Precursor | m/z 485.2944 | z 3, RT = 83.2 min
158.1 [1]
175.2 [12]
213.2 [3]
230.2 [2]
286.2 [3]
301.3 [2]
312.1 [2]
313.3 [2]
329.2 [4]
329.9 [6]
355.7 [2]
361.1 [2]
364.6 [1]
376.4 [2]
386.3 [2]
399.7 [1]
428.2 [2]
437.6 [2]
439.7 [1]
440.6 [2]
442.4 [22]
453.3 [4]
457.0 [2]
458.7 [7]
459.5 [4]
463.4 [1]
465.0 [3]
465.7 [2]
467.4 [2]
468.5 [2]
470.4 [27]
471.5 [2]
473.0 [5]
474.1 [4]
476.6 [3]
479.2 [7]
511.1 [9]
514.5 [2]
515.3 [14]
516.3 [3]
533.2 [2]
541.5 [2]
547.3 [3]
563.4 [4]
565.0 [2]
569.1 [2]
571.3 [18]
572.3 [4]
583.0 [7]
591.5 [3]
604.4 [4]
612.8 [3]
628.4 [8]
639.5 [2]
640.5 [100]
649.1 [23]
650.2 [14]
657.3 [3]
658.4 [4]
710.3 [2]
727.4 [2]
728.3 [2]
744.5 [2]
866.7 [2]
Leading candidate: (+229.16)-VGELVRPLADR (99%)
PTMs: a TMT 6/10/11-plex tag on the N-terminus | Calculated mass: 1452.8616 Da | Error: -0.1 ppm | Matched intensity: 59% | Bonds covered: 7 of 10 | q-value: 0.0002 | Source protein: Phosphatidylinositol glycan anchor biosynthesis class U protein (PAPYR_446, A0ABQ8UVR3) | Position in protein: 1716-1726 | Organism: Paratrimastix pyriformis | Observed mass: 1452.861 Da | Residues whose order the peaks leave open: G2-E3, V5-R6, P7-L8
Marked peaks: 175.2 -> y1 | 286.2 -> y5 2+ | 329.2 -> b1 | 361.1 -> y3 | 442.4 -> b6 2+ | 470.4 -> y8 2+ | 515.3 -> b3 | 516.3 -> b3 isotope | 547.3 -> b8 2+ | 563.4 -> y10 2+ | 571.3 -> y5 | 572.3 -> y5 isotope | 583.0 -> b9 2+ | 628.4 -> b4 | 640.5 -> b10 2+

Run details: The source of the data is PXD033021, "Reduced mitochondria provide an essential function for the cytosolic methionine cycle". The biological material was derived from Paratrimastix pyriformis. Sample conditions: material: cells; tmt channels: differential centrifugation subcellular fractions (LOPIT). The protease here was trypsin. Instrument = Orbitrap Fusion; fragmentation = CID. Expect fragment mass errors of up to 0.5 m/z.